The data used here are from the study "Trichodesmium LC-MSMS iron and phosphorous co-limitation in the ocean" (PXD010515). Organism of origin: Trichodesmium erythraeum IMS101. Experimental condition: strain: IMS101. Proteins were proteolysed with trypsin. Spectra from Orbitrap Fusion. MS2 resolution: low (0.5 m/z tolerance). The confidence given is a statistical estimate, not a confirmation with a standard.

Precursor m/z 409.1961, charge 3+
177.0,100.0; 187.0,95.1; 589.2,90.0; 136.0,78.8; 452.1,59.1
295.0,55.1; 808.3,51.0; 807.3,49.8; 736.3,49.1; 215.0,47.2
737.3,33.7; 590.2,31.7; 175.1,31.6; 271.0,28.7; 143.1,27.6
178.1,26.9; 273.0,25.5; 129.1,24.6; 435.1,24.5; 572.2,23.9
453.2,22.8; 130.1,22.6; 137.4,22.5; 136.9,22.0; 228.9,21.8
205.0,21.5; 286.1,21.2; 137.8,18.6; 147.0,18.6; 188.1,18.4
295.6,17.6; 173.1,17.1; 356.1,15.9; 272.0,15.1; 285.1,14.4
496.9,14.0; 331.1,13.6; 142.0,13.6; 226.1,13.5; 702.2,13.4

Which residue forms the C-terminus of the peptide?
Arginine [R].

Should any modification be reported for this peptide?
Modifications to report: none.

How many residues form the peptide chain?
10 residues long.

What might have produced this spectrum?
  GFDVAFHYNR | 0.99

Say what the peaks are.
177.0 a2, 187.0 b2-18, 589.2 y4, 136.0 immonium Y, 452.1 y3, 295.0 y4^2, 807.3 y6, 736.3 y5, 590.2 y4 13C, 175.1 y1, 271.0 y2-18, 572.2 y4-17, 453.2 y3 13C, 205.0 b2

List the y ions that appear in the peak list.
y1, y3, y4, y5 and y6.